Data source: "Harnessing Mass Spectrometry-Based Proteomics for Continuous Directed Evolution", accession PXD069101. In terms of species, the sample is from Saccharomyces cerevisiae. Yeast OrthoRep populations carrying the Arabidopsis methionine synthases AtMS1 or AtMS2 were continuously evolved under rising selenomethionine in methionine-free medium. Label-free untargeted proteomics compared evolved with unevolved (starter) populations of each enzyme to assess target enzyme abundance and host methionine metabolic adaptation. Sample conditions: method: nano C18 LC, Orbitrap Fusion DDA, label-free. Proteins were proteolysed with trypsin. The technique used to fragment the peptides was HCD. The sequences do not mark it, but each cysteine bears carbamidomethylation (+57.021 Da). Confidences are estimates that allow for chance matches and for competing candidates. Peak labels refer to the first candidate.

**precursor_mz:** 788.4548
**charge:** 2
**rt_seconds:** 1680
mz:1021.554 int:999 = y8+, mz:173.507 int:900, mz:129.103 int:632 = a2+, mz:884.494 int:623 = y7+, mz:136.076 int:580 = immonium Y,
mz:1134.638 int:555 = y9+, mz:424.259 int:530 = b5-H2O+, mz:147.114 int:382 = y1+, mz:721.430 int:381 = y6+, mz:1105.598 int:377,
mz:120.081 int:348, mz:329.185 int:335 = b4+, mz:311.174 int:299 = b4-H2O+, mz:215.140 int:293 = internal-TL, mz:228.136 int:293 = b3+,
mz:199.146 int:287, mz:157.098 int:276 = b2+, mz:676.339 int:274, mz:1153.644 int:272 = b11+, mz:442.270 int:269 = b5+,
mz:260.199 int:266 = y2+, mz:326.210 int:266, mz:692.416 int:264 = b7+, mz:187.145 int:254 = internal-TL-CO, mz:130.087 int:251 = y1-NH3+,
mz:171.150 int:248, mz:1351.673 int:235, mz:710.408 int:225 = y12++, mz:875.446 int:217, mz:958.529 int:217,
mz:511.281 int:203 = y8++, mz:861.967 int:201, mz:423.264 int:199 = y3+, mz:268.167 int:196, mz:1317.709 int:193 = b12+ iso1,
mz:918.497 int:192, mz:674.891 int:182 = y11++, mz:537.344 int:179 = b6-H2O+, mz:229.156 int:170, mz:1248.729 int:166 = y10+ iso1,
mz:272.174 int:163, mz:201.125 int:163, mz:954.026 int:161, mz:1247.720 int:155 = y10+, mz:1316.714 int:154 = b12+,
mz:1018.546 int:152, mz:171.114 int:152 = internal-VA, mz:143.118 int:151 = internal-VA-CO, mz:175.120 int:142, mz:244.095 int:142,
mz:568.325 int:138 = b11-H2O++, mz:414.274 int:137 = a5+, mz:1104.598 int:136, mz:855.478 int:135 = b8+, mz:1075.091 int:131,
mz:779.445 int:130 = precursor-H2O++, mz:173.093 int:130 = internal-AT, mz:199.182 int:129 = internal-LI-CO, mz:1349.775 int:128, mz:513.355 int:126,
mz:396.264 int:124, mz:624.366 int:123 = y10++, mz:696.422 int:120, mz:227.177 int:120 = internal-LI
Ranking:
1. GVATLIHYGLQYLK, very strong
Modifications: none; Molecular formula: C75H118N18O19; Precursor mass error: +8.2 ppm; Matched intensity: 65%; Cleavages seen: 10 of 13; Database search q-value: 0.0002; Protein: Ran GTPase-activating protein 1 (RNA1, P11745); Taxon: Saccharomyces cerevisiae; Neutral mass: 1574.895 Da